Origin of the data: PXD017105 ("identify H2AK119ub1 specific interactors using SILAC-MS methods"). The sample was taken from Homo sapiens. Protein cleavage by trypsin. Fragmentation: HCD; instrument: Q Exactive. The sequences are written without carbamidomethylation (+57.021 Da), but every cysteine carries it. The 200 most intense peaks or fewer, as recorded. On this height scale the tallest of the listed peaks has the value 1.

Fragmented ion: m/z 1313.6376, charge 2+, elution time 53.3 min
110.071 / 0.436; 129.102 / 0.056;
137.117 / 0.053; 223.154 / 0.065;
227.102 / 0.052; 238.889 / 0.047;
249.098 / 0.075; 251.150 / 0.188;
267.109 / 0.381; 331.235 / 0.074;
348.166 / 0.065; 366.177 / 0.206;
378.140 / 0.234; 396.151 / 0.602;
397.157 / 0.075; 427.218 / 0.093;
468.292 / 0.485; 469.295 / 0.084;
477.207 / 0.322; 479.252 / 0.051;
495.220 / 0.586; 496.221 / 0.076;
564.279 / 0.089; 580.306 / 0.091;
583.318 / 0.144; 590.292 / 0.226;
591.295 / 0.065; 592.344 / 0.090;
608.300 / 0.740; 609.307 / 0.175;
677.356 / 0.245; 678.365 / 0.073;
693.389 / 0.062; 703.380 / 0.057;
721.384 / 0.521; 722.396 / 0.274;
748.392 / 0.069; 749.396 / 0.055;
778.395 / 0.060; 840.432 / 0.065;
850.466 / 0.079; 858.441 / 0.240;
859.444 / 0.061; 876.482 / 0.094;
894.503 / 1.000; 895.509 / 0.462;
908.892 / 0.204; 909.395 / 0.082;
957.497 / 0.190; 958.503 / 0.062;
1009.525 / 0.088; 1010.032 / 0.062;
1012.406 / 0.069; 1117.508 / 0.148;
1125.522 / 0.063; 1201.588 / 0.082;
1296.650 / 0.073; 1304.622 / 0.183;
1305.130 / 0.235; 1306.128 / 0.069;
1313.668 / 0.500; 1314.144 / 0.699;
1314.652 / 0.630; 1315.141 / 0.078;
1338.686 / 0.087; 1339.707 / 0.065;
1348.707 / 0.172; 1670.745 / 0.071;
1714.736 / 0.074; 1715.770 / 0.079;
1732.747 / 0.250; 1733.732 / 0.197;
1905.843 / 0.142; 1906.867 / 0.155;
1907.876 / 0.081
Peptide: EHEVLIHVEDETWDPTLDHLAK
Conf.: very high, 99%
Modifications: none | Molecular formula: C117H176N30O39 | Error: -4.0 ppm | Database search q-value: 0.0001 | From protein: Bifunctional 3'-5' exonuclease/ATP-dependent helicase WRN (WRN, Q14191) | Taxon: Homo sapiens | Observed mass: 2625.261 Da | Residues the ladder does not order: E1-H2, E9-D10, T12-W13, P15-L17, L20-K22
Peak labels: 110.071 = H immonium | 129.102 = y1-H2O | 223.154 = int IH-CO | 249.098 = b2-H2O | 251.150 = int IH | 267.109 = b2 | 331.235 = y3 | 348.166 = int HEV-H2O | 366.177 = int HEV | 378.140 = b3-H2O | 396.151 = b3 | 397.157 = b3 isotope | 427.218 = int DPTL | 468.292 = y4 | 469.295 = y4 isotope | 477.207 = b4-H2O | 495.220 = b4 | 496.221 = b4 isotope | 564.279 = int PTLDH | 580.306 = a5 | 583.318 = y5 | 590.292 = b5-H2O | 591.295 = b5-H2O isotope | 608.300 = b5 | 609.307 = b5 isotope | 677.356 = int PTLDHL | 678.365 = int PTLDHL isotope | 693.389 = a6 | 703.380 = b6-H2O | 721.384 = b6 | 840.432 = b7-H2O | 858.441 = b7 | 859.444 = b7 isotope | 876.482 = y8-H2O | 894.503 = y8 | 895.509 = y8 isotope | 957.497 = b8 | 958.503 = b8 isotope | 1009.525 = y9 | 1201.588 = b10 | 1296.650 = y11 | 1304.622 = precursor-H2O^2 | 1305.130 = precursor-H2O^2 isotope